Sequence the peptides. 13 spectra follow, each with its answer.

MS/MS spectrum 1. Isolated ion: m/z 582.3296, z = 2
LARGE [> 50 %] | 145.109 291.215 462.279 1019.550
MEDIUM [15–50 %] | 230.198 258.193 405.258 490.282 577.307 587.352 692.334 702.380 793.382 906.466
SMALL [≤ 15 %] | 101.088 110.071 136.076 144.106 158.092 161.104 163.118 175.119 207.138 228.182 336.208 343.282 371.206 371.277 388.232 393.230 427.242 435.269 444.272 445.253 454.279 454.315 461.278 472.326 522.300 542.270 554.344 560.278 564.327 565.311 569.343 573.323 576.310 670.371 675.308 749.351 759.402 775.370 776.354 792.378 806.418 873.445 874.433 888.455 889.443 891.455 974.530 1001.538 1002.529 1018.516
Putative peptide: (+144.10)-LLTDDGNK(+144.10) - 99%
Labelled peaks: y3 at 462.279, tag ion at 145.109, y1 at 291.215, b1 at 258.193, y4 at 577.307, y6 at 793.382, y7 at 906.466, a1 at 230.198, y5 at 692.334, b4 at 587.352, y2 at 405.258, b5 at 702.380, b3-H2O at 454.315, b2 at 371.277, y7-H2O at 888.455, y6-H2O at 775.370, precursor-H2O++ at 573.323, y7-NH3 at 889.443, y2-NH3 at 388.232, y3-NH3 at 445.253, y4-NH3 at 560.278, y6-NH3 at 776.354, y5-NH3 at 675.308, b3 at 472.326, b7 at 873.445, b6 at 759.402, b4-H2O at 569.343, a2 at 343.282, y3-H2O at 444.272

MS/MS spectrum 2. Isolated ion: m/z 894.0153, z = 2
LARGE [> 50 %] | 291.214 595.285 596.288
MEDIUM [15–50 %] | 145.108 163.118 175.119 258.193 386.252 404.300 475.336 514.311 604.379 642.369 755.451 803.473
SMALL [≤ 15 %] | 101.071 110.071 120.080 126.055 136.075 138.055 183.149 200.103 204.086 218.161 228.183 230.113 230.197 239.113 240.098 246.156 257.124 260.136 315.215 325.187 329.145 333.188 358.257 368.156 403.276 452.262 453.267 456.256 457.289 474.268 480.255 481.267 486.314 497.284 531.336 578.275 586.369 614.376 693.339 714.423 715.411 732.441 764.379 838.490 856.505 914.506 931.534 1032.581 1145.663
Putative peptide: (+144.10)-LQQQLTQAQEALK(+144.10) - 99%
Labelled peaks: y1 at 291.214, tag ion at 145.108, b4 at 642.369, y2 at 404.300, y3 at 475.336, b3 at 514.311, b1 at 258.193, b2 at 386.252, y6 at 803.473, y4 at 604.379, b5 at 755.451, y8 at 1032.581, a1 at 230.197, b6-H2O at 838.490, a4 at 614.376, a3 at 486.314, y5 at 732.441, y5-NH3 at 715.411, int(QQ) at 257.124, int(QA) at 200.103, int(TQ) at 230.113, immonium Q at 101.071, b6 at 856.505, y7-NH3 at 914.506, a2 at 358.257, int(AQE) at 329.145, y4-H2O at 586.369, y7 at 931.534, y5-H2O at 714.423, y9 at 1145.663, b3-NH3 at 497.284

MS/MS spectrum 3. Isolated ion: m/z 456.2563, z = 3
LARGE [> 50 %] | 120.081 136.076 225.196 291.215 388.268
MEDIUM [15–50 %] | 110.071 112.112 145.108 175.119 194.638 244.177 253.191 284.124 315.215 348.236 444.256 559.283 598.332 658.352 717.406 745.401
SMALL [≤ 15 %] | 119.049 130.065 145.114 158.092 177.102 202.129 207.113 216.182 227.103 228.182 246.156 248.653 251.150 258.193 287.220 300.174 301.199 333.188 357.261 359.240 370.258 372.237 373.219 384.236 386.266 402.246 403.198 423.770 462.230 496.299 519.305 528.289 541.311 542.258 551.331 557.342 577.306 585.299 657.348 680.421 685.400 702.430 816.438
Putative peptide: (+144.10)-GLPEGFAYPK(+144.10) - 99%
Labelled peaks: y2 at 388.268, immonium Y at 136.076, y1 at 291.215, immonium F at 120.081, b5 at 598.332, b2 at 315.215, tag ion at 145.108, b6 at 745.401, a6 at 717.406, int(PEG) at 284.124, y2++ at 194.638, a2 at 287.220, b4 at 541.311, b1 at 202.129, b7 at 816.438, int(PE) at 227.103, y3 at 551.331, y2-H2O at 370.258

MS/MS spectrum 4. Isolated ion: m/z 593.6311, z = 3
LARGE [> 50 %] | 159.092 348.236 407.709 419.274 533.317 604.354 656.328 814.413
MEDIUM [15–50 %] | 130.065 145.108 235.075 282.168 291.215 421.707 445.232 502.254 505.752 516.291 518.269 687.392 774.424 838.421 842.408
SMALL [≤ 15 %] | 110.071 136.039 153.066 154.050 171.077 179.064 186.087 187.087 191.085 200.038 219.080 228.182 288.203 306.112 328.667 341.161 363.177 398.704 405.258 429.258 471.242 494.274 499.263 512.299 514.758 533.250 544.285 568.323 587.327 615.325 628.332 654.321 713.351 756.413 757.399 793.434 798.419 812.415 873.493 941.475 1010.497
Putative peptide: (+144.10)-HYGPGWVSM(+15.99)ANAGK(+144.10) - 99%
Labelled peaks: y2 at 348.236, b5 at 656.328, immonium W at 159.092, y3 at 419.274, y5 at 604.354, a6 at 814.413, y4 at 533.317, y1 at 291.215, y7-CH4SO at 774.424, b6 at 842.408, b6++ at 421.707, b3 at 502.254, b2 at 445.232, b1 at 282.168, b8-H2O++ at 505.752, tag ion at 145.108, int(SM(+15.99)) at 235.075, y4-NH3 at 516.291, y6-CH4SO at 687.392, y7 at 838.421, y5-NH3 at 587.327, b8-H2O at 1010.497, b5++ at 328.667, b7 at 941.475, immonium H at 110.071, b7++ at 471.242, int(PGW) at 341.161, y8-CH4SO at 873.493, a5 at 628.332, b8++ at 514.758, int(SM(+15.99)A) at 306.112, int(AN) at 186.087, int(M(+15.99)A) at 219.080, int(M(+15.99)A-CO) at 191.085

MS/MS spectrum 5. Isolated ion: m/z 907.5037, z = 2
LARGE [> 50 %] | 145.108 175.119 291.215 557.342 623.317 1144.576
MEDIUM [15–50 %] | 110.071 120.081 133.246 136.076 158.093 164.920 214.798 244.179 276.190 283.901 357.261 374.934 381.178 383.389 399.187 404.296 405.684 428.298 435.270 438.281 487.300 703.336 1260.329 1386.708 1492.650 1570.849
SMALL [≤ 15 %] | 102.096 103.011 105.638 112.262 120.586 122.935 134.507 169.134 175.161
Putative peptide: (+144.10)-VLAELPATELVQAC(+57.02)R - 90%
Labelled peaks: y10 at 1144.576, b4 at 557.342, tag ion at 145.108, y1 at 175.119, b1 at 244.179, b3 at 428.298, b2 at 357.261, y12 at 1386.708, int(PATE) at 399.187, y14 at 1570.849, y1-NH3 at 158.093

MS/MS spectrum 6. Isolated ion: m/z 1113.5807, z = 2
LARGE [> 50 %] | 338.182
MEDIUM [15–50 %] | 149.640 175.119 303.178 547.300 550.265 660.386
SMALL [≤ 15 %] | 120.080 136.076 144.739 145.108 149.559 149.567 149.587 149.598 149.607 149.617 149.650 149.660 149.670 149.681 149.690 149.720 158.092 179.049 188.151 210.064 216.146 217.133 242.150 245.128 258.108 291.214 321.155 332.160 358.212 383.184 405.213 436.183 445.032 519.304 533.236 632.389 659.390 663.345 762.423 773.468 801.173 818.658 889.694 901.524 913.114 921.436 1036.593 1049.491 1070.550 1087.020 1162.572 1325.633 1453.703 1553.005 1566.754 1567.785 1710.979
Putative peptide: (+144.10)-ASPFLLQYIQEEIPDYR - 99%
Labelled peaks: y2 at 338.182, b4 at 547.300, b5 at 660.386, y1 at 175.119, b2 at 303.178, y4 at 550.265, b1 at 216.146, a4 at 519.304, y4-NH3 at 533.236, int(PF) at 245.128, a5 at 632.389, y2-NH3 at 321.155, b6 at 773.468, b7 at 901.524, int(PF-CO) at 217.133, immonium F at 120.080, int(PFL) at 358.212, immonium Y at 136.076, y10 at 1325.633, a1 at 188.151, y8 at 1049.491, y5 at 663.345, y11 at 1453.703, int(LQY) at 405.213, y9 at 1162.572, int(SPF) at 332.160, int(LQ) at 242.150, y7 at 921.436, int(QE) at 258.108, y3-NH3 at 436.183, y1-NH3 at 158.092, tag ion at 145.108, int(PFLLQY) at 762.423

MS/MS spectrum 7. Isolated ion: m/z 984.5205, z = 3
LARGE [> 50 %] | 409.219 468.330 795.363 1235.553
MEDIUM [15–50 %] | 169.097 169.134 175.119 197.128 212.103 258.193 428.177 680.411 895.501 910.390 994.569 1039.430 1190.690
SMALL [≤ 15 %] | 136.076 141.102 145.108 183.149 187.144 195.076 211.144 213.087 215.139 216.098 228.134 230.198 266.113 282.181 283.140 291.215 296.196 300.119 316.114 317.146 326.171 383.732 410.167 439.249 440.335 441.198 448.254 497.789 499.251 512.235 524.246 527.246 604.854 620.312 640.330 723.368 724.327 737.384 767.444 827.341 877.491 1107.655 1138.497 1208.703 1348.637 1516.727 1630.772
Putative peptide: (+144.10)-LPIPDSQVLTINPALPVEDAAEDYAR - 99%
Labelled peaks: b3 at 468.330, y11 at 1235.553, y3 at 409.219, y7 at 795.363, b7 at 895.501, b8 at 994.569, int(PA) at 169.097, b10-H2O at 1190.690, int(PV-CO) at 169.134, y1 at 175.119, b5 at 680.411, int(PDSQ) at 428.177, int(NP) at 212.103, int(PV) at 197.128, b1 at 258.193, y9 at 1039.430, y8 at 910.390, y14 at 1516.727, int(PDSQV) at 527.246, int(LT-CO) at 187.144, y4 at 524.246, a3 at 440.335, b9 at 1107.655, int(PA-CO) at 141.102, int(PVED) at 441.198, b7-H2O at 877.491, int(LT) at 215.139, int(NPA) at 283.140, tag ion at 145.108, b6 at 767.444, y10 at 1138.497, int(IPD) at 326.171, int(PD) at 213.087, y12 at 1348.637, int(PDSQVL) at 640.330, int(PI-CO) at 183.149, int(QV) at 228.134, int(PVEDA) at 512.235, y6 at 724.327, int(PI) at 211.144, immonium Y at 136.076, b10 at 1208.703, int(PDS) at 300.119, y15 at 1630.772, int(SQ) at 216.098, a1 at 230.198, int(PAL) at 282.181, int(EDA) at 316.114

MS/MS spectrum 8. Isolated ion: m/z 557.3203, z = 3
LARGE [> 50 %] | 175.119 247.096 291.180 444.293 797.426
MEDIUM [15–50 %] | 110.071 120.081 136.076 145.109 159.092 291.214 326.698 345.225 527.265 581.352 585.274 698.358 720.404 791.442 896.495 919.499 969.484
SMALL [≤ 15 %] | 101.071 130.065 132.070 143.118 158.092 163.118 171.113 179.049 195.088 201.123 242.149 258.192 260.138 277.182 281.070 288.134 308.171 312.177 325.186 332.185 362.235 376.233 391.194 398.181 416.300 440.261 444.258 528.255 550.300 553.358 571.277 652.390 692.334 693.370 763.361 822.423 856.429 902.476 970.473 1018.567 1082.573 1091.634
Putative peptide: (+144.10)-SIVHAVQAGIFVER - 99%
Labelled peaks: b4++ at 291.180, y1 at 175.119, b3 at 444.293, immonium H at 110.071, b5++ at 326.698, y7 at 791.442, y8 at 919.499, tag ion at 145.109, y6 at 720.404, immonium F at 120.081, b2 at 345.225, b4 at 581.352, y4 at 550.300, b5 at 652.390, y8-NH3 at 902.476, y1-NH3 at 158.092, a3 at 416.300, y9 at 1018.567, b7++ at 440.261, a4 at 553.358, b6++ at 376.233, int(AV-CO) at 143.118, int(VHA) at 308.171, int(AV) at 171.113, int(AGI) at 242.149, immonium Q at 101.071

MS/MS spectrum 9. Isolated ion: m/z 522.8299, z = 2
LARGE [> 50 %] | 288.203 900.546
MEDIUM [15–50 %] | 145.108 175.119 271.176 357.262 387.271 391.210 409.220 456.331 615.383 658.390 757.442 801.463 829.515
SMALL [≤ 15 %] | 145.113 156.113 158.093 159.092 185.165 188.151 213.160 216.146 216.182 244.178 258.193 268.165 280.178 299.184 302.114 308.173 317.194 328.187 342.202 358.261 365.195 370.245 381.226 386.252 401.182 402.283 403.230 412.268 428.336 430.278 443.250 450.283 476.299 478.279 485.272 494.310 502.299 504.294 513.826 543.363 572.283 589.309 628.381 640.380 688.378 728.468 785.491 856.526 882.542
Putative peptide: (+144.10)-ATILDVLR - 99%
Labelled peaks: y2 at 288.203, y1 at 175.119, y3 at 387.271, b5 at 658.390, y7 at 829.515, tag ion at 145.108, y5 at 615.383, y2-NH3 at 271.176, b3 at 430.278, y6 at 728.468, b2 at 317.194, precursor-H2O++ at 513.826, y4 at 502.299, b1 at 216.146, y1-NH3 at 158.093, a1 at 188.151, b4 at 543.363, a3 at 402.283, int(VL) at 213.160, int(VL-CO) at 185.165, b3-H2O at 412.268, b2-H2O at 299.184, b5-H2O at 640.380, int(ILD) at 342.202, int(LDV) at 328.187, y4-NH3 at 485.272, y3-NH3 at 370.245, int(TILD) at 443.250

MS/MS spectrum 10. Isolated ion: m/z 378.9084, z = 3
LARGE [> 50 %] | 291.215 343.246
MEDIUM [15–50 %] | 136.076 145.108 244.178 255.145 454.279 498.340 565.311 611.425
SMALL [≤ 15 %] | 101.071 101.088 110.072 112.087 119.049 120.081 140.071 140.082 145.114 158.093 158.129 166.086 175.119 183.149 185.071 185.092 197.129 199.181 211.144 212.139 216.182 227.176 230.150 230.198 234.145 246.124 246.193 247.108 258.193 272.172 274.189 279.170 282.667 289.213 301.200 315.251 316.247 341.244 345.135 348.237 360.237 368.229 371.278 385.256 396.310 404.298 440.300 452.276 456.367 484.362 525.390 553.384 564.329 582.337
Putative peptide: (+144.10)-VVPLQYK(+144.10) - 99%
Labelled peaks: y1 at 291.215, b2 at 343.246, tag ion at 145.108, y2 at 454.279, b1 at 244.178, y3-NH3 at 565.311, immonium Y at 136.076, immonium Q at 101.071, a1 at 216.182, a2 at 315.251, b3 at 440.300, b4 at 553.384, y3-H2O at 564.329, int(PL-CO) at 183.149, y1-NH3 at 274.189, a4 at 525.390, int(PL) at 211.144, int(VP) at 197.129, y3 at 582.337

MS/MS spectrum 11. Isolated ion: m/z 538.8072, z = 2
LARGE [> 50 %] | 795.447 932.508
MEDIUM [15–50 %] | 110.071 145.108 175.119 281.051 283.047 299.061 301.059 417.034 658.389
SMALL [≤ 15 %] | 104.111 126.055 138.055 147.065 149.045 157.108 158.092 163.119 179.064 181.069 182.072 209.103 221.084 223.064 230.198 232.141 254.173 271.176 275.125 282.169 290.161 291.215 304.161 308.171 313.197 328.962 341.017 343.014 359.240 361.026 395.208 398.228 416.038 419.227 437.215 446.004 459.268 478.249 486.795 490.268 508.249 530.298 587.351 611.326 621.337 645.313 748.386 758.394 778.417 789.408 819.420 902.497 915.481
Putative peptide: (+144.10)-HHAVEALR - 99%
Labelled peaks: y7 at 795.447, y1 at 175.119, y6 at 658.389, tag ion at 145.108, immonium H at 110.071, y5 at 587.351, y3 at 359.240, b1 at 282.169, y7++ at 398.228, int(HAVE) at 437.215, b2 at 419.227, y1-NH3 at 158.092, y7-NH3 at 778.417, y2-NH3 at 271.176, y1-H2O at 157.108, a1 at 254.173, b6 at 789.408, b6++ at 395.208, b3 at 490.268, precursor-NH3++ at 530.298, int(HAV) at 308.171, b7 at 902.497

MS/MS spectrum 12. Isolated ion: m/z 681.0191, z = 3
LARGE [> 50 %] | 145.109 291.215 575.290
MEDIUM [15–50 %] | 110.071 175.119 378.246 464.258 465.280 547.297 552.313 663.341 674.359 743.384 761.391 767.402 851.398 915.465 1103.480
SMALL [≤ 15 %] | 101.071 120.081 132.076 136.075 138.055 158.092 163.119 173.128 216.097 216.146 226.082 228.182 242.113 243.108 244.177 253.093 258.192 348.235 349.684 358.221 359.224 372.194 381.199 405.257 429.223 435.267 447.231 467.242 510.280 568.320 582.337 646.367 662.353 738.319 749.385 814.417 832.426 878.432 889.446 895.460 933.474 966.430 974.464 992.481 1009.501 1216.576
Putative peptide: (+144.10)-GTSGQVSATVNQSQSSSK(+144.10) - 99%
Labelled peaks: b5 at 575.290, y1 at 291.215, tag ion at 145.109, b6 at 674.359, y4 at 552.313, y6 at 767.402, y3 at 465.280, b9-H2O at 915.465, y2 at 378.246, y5-NH3 at 663.341, b7 at 761.391, b7-H2O at 743.384, a5 at 547.297, b4 at 447.231, y8 at 1009.501, a6 at 646.367, b9 at 933.474, b8-H2O at 814.417, y5-H2O at 662.353, b8 at 832.426, y7-NH3 at 878.432, int(NQ) at 243.108, immonium Q at 101.071, int(QS) at 216.097, y8-NH3 at 992.481, y6-H2O at 749.385, b4-H2O at 429.223, y7 at 895.460

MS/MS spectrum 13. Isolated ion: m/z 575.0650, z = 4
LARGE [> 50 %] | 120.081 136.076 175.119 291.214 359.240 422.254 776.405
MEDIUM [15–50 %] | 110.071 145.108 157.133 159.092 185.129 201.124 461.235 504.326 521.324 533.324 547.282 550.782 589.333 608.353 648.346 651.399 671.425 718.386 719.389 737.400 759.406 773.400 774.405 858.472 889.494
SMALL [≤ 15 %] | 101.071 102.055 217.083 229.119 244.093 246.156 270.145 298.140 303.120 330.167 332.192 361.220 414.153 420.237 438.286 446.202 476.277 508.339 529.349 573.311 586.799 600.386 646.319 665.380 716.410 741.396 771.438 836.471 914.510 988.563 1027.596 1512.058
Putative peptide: (+144.10)-HILGFDTGDAVLNEAAQILR - 90%
Labelled peaks: immonium F at 120.081, y1 at 175.119, immonium H at 110.071, b9++ at 550.782, y6 at 671.425, y5 at 600.386, y9 at 1027.596, y4 at 529.349, b3 at 508.339, immonium Q at 101.071, y8 at 914.510, immonium E at 102.055

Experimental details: The material is from Mus musculus. Sample conditions: material: sperm; itraq mix: Cmtm4 knockout and wild type. Digestion enzyme: trypsin. Mass spectrometer: Q Exactive.